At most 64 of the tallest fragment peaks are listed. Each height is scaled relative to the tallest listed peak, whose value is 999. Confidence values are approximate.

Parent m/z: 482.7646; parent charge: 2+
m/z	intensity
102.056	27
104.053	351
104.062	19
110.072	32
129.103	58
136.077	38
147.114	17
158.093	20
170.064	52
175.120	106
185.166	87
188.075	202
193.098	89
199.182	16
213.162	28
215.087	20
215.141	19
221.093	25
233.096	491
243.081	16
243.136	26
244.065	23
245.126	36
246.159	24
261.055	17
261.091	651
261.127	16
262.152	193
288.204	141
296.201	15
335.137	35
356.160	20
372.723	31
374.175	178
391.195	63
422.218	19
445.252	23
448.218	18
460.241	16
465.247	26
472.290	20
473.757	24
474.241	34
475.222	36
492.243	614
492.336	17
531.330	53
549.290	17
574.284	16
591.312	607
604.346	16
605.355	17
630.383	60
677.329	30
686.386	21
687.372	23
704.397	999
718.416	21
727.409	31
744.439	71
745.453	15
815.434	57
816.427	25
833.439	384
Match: GYNVKDLR - favoured
Peak annotations:
* 136.077 = immonium Y
* 158.093 = y1-NH3
* 175.120 = y1
* 193.098 = a2
* 221.093 = b2
* 288.204 = y2
* 335.137 = b3
* 372.723 = y6++
* 445.252 = y7-H2O++
* 473.757 = parent-H2O++
* 531.330 = y4
* 677.329 = b6
* 727.409 = y6-NH3
* 744.439 = y6

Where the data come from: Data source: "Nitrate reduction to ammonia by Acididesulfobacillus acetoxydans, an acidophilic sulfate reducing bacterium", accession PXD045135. The biological material was derived from Acididesulfobacillus acetoxydans. Experimental condition: strain: DSM 29876; material: cells; medium: anoxic basal medium with glycerol and yeast extract; time: mid-exponential phase; treatment: nitrate as electron acceptor (20 mM nitrate). Cleavage enzyme: trypsin. Fragmentation by HCD; spectra measured on Orbitrap Exploris 480.